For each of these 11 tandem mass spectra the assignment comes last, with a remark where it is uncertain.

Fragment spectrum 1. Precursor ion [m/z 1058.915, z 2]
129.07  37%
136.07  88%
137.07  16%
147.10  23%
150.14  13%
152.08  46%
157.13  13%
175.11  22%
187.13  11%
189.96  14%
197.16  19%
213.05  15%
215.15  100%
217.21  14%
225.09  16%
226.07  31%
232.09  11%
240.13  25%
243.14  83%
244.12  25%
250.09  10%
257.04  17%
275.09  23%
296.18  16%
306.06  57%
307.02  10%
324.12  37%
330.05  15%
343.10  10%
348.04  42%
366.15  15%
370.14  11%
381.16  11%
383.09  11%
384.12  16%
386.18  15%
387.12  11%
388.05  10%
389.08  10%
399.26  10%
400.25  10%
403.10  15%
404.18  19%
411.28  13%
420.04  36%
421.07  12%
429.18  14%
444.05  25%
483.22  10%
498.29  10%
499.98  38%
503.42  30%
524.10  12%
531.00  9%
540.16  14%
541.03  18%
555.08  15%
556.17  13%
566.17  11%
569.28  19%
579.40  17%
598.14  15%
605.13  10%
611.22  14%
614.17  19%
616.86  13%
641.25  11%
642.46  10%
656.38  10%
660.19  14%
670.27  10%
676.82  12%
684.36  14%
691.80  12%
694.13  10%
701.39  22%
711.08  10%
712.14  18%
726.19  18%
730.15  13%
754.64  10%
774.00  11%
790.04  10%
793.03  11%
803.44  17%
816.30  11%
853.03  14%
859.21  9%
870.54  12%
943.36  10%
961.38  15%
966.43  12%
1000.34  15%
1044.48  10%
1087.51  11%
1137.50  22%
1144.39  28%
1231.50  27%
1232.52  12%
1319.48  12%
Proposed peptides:
1. ELVSSSSSGSDS(+79.97)DS(+79.97)EVEKK	low, 45%
2. ELVSS(+79.97)SSSGSDSDS(+79.97)EVEKK	very low, 15%
3. ELVSSSSSGS(+79.97)DSDS(+79.97)EVEKK	very low, 15%
The fragments leave the site open.
Ions assigned for the leading candidate:
129.07 y1-H2O
147.10 y1
215.15 a2
225.09 b2-H2O
243.14 b2
275.09 y2
324.12 b3-H2O
404.18 y3
411.28 b4-H2O
429.18 b4
498.29 b5-H2O
503.42 y4
701.39 y6-H3PO4
816.30 b9-H2O or y7-H3PO4

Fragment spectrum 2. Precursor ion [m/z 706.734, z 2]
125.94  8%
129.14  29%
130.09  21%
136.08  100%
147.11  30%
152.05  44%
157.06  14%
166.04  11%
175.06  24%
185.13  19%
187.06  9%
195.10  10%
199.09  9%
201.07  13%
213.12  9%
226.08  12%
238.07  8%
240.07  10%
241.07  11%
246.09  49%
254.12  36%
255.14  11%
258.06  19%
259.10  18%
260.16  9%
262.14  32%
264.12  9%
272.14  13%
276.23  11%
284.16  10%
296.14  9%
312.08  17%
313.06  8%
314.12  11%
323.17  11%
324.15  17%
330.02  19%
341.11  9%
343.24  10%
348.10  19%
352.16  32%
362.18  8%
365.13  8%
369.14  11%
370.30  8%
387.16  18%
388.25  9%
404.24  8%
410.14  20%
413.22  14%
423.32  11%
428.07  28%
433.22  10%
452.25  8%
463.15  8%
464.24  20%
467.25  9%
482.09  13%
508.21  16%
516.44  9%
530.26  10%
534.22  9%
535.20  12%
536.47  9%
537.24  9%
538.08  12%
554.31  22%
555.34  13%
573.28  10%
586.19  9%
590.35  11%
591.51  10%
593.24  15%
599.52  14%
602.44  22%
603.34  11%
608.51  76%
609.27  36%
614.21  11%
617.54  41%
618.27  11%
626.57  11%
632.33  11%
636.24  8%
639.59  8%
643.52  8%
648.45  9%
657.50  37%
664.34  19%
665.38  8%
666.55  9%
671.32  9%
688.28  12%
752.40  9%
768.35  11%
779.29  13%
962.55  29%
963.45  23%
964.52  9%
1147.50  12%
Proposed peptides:
1. LAS(+79.97)DS(+79.97)DAESDSR	high, 99%
Ions assigned:
157.06 a2 or y1-H2O
175.06 y1
185.13 b2
254.12 b3-H3PO4
262.14 y2
324.15 a3
352.16 b3
369.14 b4-H3PO4
464.24 y4
467.25 b4
593.24 y5
657.50 prec-H3PO4²⁺
664.34 y6
665.38 y6 isotope
779.29 y7

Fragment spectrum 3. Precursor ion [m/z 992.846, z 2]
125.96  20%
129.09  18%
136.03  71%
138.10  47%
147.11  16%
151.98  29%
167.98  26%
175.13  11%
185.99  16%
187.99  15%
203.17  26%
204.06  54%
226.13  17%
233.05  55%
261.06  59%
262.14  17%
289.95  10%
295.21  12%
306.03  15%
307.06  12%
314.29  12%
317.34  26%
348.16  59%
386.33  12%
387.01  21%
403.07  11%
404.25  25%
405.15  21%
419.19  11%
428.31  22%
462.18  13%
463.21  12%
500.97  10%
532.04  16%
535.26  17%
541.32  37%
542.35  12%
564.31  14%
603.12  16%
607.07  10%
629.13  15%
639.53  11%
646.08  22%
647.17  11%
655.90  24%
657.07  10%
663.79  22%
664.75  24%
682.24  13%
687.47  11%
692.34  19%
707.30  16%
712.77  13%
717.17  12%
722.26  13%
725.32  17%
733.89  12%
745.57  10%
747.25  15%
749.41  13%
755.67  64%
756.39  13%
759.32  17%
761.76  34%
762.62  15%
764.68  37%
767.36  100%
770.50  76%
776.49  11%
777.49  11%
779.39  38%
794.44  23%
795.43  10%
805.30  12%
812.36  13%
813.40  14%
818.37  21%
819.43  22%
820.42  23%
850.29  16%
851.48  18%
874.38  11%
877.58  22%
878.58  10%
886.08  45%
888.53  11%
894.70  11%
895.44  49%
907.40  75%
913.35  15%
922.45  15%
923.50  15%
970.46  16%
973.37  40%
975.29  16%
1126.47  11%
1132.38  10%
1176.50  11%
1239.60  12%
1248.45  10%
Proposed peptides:
1. MESDS(+79.97)DSDKSS(+79.97)DHSGLK	very low, 30%
2. MESDSDS(+79.97)DKSS(+79.97)DHSGLK	very low, 20%
3. MESDSDSDKS(+79.97)S(+79.97)DHSGLK	very low, 15%
4. MESDS(+79.97)DSDKS(+79.97)SDHSGLK	very low, 15%
The fragments leave the site open.
Ions assigned for the leading candidate:
129.09 y1-H2O
147.11 y1
233.05 a2
261.06 b2
317.34 y3
348.16 b3
404.25 y4
541.32 y5
542.35 y5 isotope
717.17 a6
725.32 y7-H3PO4
761.76 y13²⁺
770.50 y14-H3PO4²⁺
805.30 y7-H2O
812.36 y8-H3PO4
819.43 y14²⁺

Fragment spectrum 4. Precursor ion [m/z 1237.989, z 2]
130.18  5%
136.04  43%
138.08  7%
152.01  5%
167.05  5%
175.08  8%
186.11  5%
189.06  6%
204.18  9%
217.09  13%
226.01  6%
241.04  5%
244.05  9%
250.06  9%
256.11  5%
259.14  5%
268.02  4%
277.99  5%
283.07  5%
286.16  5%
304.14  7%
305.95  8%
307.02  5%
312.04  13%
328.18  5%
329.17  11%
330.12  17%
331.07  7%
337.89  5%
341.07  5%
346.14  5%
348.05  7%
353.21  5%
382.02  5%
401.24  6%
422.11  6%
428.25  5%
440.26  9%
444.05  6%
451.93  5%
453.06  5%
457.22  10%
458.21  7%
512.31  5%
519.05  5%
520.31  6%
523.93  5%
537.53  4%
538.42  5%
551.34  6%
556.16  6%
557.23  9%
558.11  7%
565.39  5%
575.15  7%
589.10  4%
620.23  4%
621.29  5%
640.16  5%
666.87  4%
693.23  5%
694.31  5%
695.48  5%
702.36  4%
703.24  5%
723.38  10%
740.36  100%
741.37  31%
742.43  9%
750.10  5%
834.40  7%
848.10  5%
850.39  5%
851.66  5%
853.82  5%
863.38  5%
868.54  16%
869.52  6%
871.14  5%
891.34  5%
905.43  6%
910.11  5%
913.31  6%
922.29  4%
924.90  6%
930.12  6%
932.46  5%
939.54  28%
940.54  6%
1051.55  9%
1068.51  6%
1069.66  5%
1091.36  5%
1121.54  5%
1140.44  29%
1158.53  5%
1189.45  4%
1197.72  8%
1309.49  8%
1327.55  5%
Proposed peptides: no peptide assigned

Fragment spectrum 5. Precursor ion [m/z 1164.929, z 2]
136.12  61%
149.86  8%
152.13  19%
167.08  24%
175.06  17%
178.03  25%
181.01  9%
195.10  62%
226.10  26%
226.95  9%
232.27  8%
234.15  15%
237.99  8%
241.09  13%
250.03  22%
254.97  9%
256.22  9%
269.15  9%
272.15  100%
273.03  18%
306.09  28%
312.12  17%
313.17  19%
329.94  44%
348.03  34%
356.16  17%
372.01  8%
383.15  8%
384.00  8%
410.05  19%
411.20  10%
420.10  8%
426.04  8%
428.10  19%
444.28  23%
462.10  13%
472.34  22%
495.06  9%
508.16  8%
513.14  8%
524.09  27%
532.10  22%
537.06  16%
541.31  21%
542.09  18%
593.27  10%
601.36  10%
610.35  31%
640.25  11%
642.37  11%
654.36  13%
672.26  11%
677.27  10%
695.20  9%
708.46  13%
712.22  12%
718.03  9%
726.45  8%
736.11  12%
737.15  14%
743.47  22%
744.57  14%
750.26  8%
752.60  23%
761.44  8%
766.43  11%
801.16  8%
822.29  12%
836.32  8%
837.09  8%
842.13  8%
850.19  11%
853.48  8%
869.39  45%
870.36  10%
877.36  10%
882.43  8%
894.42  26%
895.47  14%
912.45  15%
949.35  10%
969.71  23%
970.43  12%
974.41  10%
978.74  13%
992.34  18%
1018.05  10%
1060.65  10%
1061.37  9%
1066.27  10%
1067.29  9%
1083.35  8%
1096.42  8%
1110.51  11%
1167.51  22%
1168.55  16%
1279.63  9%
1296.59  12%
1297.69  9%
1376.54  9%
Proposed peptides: unknown

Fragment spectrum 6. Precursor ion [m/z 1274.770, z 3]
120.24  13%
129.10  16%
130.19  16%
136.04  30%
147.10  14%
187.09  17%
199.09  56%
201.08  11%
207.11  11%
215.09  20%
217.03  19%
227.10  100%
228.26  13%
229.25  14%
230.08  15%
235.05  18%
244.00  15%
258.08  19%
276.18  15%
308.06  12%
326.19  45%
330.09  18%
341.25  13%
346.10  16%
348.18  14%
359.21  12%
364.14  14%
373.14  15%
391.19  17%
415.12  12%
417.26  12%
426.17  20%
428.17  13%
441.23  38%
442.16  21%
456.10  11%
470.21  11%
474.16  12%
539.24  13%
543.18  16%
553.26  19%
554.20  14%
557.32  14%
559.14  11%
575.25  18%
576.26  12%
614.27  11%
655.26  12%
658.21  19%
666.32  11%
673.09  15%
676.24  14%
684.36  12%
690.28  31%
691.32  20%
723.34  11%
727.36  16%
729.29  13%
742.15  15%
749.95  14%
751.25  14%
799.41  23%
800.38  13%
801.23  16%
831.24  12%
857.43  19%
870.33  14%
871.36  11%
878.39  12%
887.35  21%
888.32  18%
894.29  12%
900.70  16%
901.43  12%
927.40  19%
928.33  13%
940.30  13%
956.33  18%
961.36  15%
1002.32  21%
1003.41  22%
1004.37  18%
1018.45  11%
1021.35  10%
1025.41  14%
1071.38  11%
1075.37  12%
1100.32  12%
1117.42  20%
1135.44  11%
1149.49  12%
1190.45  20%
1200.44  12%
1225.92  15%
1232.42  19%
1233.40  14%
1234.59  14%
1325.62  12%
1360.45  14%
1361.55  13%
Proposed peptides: unassigned

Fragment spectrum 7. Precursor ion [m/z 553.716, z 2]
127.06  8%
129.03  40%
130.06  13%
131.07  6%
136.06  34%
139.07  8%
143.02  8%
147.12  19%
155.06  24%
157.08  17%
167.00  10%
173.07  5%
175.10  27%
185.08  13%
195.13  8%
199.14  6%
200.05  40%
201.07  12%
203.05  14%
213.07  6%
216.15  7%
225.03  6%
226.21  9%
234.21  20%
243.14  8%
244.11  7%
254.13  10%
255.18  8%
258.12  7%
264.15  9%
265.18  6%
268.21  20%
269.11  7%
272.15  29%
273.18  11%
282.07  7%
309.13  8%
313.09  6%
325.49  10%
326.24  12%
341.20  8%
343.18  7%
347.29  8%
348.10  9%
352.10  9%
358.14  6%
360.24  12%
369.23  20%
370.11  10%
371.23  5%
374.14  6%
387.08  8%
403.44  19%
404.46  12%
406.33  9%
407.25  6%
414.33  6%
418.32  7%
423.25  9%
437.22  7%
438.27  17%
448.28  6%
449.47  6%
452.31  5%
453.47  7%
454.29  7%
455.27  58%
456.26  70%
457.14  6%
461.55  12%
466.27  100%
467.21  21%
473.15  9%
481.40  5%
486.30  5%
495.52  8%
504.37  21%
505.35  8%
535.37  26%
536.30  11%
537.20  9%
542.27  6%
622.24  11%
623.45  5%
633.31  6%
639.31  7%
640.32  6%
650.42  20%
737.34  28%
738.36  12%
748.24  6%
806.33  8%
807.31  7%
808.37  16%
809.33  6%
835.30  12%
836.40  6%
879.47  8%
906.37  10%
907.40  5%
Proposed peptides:
1. SDS(+79.97)DSSTLSK	fairly high, 85%
2. S(+79.97)DSDSSTLSK	very low, 10%
The fragments leave the site open.
Ions assigned for the leading candidate:
129.03 y1-H2O
147.12 y1
175.10 a2
185.08 b2-H2O
203.05 b2
216.15 y2-H2O
234.21 y2
268.21 y5²⁺
272.15 b3-H3PO4
347.29 y3
352.10 b3-H2O
369.23 y7²⁺
370.11 b3
387.08 b4-H3PO4
448.28 y4
535.37 y5
536.30 y5 isotope
622.24 y6
737.34 y7
738.36 y7 isotope
806.33 y8-H3PO4

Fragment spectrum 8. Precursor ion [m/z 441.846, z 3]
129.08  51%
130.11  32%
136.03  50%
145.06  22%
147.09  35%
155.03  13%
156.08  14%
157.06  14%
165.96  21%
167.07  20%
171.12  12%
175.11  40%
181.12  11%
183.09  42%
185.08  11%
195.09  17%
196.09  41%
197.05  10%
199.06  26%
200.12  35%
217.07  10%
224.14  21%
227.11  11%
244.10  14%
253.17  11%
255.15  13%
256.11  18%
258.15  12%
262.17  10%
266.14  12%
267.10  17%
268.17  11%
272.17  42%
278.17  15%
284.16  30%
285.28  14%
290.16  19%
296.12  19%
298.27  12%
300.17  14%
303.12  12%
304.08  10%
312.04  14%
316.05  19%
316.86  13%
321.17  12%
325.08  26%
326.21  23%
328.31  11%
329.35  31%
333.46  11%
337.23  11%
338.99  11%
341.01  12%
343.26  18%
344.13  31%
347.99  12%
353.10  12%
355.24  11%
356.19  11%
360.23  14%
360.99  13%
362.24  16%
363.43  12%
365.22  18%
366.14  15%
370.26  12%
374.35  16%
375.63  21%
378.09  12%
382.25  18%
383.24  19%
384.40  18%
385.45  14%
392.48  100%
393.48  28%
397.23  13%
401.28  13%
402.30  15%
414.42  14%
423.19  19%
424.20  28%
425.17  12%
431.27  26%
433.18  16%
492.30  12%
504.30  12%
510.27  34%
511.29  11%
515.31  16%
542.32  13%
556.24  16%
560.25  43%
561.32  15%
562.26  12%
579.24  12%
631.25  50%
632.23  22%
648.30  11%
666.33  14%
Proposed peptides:
1. AQSGTDSS(+79.97)PEHK	fairly high, 95%
Ions assigned:
129.08 y1-H2O
147.09 y1
183.09 b2-NH3
200.12 b2
284.16 y2
344.13 b4
510.27 y4
511.29 y4 isotope
560.25 b6
561.32 b6 isotope
579.24 y5-H3PO4

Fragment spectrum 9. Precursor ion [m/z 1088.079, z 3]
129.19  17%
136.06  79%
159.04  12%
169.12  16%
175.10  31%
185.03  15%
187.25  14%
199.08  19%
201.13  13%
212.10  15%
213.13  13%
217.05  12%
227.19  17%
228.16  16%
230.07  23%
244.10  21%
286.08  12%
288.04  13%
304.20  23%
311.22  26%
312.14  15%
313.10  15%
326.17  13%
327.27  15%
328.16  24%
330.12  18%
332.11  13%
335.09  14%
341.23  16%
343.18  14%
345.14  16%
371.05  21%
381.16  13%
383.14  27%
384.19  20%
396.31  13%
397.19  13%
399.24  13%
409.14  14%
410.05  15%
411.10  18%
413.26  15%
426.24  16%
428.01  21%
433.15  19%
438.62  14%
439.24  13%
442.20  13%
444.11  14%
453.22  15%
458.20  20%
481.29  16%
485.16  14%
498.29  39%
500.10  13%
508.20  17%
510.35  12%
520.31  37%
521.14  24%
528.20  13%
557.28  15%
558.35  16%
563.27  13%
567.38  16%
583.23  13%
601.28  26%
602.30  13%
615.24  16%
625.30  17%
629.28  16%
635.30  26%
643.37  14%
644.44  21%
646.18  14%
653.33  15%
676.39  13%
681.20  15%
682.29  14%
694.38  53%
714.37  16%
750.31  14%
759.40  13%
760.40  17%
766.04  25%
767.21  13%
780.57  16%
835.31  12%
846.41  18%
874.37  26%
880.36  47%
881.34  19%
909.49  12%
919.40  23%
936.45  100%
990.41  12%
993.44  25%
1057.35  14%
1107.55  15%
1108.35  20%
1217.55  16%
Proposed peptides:
1. ASDDETLESEASIGTADS(+79.97)S(+79.97)ENLNMDSEER	very low, 15%
2. AS(+79.97)DDETLES(+79.97)EASIGTADSSENLNMDSEER	very low, 10%
3. AS(+79.97)DDETLESEASIGTADSS(+79.97)ENLNMDSEER	very low, 5%
4. AS(+79.97)DDETLESEAS(+79.97)IGTADSSENLNMDSEER	very low, 5%
The fragments leave the site open.
Ions assigned for the leading candidate:
159.04 b2
175.10 y1
304.20 y2
433.15 y3
520.31 y4
635.30 y5
694.38 b14-H2O²⁺
880.36 y7
993.44 y8
1107.55 y9

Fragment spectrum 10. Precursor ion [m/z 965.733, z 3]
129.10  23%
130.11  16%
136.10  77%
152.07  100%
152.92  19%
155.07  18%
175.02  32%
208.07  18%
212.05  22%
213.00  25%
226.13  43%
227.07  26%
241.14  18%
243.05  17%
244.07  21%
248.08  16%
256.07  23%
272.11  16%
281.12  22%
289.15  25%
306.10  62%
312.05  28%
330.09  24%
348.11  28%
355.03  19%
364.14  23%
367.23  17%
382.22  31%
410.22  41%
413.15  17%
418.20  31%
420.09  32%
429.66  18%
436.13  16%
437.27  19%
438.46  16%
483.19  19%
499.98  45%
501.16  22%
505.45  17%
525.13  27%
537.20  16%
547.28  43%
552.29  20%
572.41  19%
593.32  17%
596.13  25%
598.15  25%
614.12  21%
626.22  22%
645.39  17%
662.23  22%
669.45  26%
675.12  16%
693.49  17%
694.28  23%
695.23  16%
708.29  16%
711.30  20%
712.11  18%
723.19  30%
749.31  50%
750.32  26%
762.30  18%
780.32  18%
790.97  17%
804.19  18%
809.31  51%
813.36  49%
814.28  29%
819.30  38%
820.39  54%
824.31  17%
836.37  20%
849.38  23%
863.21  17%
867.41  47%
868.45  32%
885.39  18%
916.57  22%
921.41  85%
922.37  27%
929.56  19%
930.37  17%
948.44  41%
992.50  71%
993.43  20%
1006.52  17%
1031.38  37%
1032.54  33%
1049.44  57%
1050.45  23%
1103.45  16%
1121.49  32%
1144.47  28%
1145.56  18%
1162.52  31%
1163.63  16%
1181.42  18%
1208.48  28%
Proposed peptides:
1. EPASS(+79.97)IHDETLPGGSESEATASDEENR	low, 40%
2. EPAS(+79.97)SIHDETLPGGSESEATASDEENR	very low, 35%
3. EPASSIHDETLPGGS(+79.97)ESEATASDEENR	very low, 10%
4. EPASSIHDET(+79.97)LPGGSESEATASDEENR	very low, 10%
The fragments leave the site open.
Ions assigned for the leading candidate:
175.02 y1
272.11 y2-NH3
289.15 y2
367.23 b4-H2O
410.22 b8-H3PO4²⁺
418.20 y3
547.28 y4
552.29 b5
662.23 y5
669.45 y12²⁺
708.29 b13²⁺
749.31 y6
750.32 y6 isotope
780.32 b15²⁺
819.30 b8-H3PO4
820.39 y7
921.41 y8
922.37 y8 isotope
948.44 b9-H3PO4
992.50 y9
993.43 y9 isotope
1049.44 b10-H3PO4
1050.45 b10-H3PO4 isotope
1103.45 y10-H2O
1121.49 y10
1162.52 b11-H3PO4
1163.63 b11-H3PO4 isotope
1208.48 y11

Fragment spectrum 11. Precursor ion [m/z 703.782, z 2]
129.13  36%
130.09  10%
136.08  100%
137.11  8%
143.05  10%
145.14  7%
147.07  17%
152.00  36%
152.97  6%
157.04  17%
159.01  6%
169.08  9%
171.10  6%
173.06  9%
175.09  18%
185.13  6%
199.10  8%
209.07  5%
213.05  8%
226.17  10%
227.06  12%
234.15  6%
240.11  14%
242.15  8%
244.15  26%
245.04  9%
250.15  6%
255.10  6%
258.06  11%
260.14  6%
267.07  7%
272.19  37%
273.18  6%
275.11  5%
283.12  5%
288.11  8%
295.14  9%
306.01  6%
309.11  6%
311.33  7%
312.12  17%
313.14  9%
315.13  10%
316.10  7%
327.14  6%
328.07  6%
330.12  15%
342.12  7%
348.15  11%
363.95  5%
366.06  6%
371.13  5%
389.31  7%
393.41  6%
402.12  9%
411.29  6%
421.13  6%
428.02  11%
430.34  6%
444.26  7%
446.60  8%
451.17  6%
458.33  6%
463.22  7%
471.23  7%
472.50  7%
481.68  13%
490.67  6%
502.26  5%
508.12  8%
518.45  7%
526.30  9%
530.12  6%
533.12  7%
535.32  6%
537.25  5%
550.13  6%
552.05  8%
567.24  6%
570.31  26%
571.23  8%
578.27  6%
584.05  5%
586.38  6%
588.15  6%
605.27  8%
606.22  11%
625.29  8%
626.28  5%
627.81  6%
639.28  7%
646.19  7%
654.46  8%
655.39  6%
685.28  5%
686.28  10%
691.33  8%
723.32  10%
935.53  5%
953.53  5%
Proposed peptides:
1. GVTAS(+79.97)SSS(+79.97)PASAPK	very low, 30%
2. GVT(+79.97)ASSSS(+79.97)PASAPK	very low, 20%
3. GVTASS(+79.97)SS(+79.97)PASAPK	very low, 15%
4. GVTASSS(+79.97)S(+79.97)PASAPK	very low, 10%
The fragments leave the site open.
Ions assigned for the leading candidate:
129.13 a2
147.07 y1
157.04 b2
226.17 y2-H2O
227.06 y2-NH3
240.11 b3-H2O
244.15 y2
258.06 b3
315.13 y3
402.12 y4
526.30 y11-H3PO4²⁺
570.31 y6
571.23 y6 isotope
639.28 y7-H3PO4

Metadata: The sample analysed here came from Mus musculus. The measurements were made on Orbitrap Fusion Lumos. Fragment tolerance: 0.5 m/z.